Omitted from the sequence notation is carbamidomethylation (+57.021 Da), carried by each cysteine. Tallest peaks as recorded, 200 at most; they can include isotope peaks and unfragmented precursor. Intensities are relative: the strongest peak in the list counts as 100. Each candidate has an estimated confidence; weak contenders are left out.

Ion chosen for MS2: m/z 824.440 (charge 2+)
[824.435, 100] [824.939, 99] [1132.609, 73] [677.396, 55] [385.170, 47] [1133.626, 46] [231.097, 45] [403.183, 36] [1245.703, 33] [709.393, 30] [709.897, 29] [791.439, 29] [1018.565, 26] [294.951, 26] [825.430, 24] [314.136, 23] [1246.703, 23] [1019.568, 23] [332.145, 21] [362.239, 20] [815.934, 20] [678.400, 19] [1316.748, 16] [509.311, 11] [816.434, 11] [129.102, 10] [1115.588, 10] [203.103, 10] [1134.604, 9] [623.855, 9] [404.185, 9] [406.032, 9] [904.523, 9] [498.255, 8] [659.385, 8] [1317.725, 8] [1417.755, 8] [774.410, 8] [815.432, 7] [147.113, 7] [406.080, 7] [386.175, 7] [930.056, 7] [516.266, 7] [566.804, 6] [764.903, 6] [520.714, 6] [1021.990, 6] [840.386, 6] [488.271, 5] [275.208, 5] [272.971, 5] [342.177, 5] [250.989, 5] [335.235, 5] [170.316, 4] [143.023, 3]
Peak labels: {"147.113": "y_1 +K", "275.208": "y_2 +K", "362.239": "y_3 +S", "509.311": "y_4 +F", "677.396": "y_6 +PA", "791.439": "y_7 +N", "904.523": "y_8 +L", "1018.565": "y_9 +N", "1132.609": "y_10 +N", "566.804": "y_10++", "1245.703": "y_11 +I", "709.393": "y_13++ +TA", "231.097": "b_2 +TE", "332.145": "b_3 +T", "403.183": "b_4 +A", "516.266": "b_5 +I", "129.102": "y_1-H2O", "659.385": "y_6-H2O", "774.410": "y_7-NH3", "1115.588": "y_10-NH3", "764.903": "y_14-H2O++", "314.136": "b_3-H2O", "385.170": "b_4-H2O", "498.255": "b_5-H2O", "203.103": "a_2", "488.271": "a_5", "815.432": "precursor-H2O++", "824.435": "precursor++", "342.177": "internal INN", "386.175": "b_4-H2O isotope", "404.185": "b_4 isotope", "678.400": "y_6 isotope", "709.897": "y_13++ isotope", "824.939": "precursor++ isotope", "1019.568": "y_9 isotope", "1246.703": "y_11 isotope"}
Assignment: TETAINNLNPAFSKK - 99%
Mods: none
Elemental formula: C72H118N20O24
Theoretical neutral mass: 1646.8628 Da
Intensity explained: 78%
Bonds covered: 12 of 14
Protein match: Copine-2 (CPNE2, Q96FN4)
Residues: 64-78
Organism: Homo sapiens
Stretches of unproven order: T1-E2, P10-A11

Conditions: Taxonomy: Homo sapiens. Proteolysis was carried out with trypsin. The spectra were recorded with HCD fragmentation.